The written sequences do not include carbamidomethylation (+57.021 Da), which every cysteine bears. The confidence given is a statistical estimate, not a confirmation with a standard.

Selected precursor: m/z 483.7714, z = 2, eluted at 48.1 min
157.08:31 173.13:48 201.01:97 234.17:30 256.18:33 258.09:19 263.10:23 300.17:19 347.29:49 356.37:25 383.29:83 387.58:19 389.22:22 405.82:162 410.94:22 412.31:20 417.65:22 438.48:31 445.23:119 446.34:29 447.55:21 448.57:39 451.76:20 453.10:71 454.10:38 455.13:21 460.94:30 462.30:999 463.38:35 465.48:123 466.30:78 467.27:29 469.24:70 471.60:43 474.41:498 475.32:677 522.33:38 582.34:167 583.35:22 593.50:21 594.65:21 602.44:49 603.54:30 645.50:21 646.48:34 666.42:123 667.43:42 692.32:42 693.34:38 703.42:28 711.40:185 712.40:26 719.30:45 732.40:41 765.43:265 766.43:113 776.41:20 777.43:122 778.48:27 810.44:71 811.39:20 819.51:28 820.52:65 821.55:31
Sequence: [+43.0058]-LVEHGLQK
Estimated confidence: 85%
Modified residues: carbamylation on the N-terminus; Monoisotopic mass: 965.5294 Da; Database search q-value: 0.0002; Protein match: Surfactin synthase subunit 2 (srfAB, Q04747); Taxon: Bacillus subtilis; Observed mass: 965.528 Da; Residues the ladder does not order: G5-L6
Fragment ions: 474.41: p-H2O²⁺; 711.40: y6; 582.34: y5; 405.82: y7²⁺; 445.23: y4; 810.44: y7; 820.52: b7; 692.32: b6; 522.33: b4; 256.18: b2; 821.55: b7+i; 157.08: b1; 446.34: y4+i; 712.40: y6+i; 583.35: y5+i; 811.39: y7+i

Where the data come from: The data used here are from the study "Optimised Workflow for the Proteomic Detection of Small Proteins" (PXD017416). Sample source (organism): Bacillus subtilis subsp. subtilis str. 168. Conditions of this sample: strain: 168 trp+; material: cells; extract: Lys-C digest; method: LTQ Orbitrap Elite, CID. Tandem mass spectra were obtained by CID. Fragment m/z values are accurate only to about 0.5.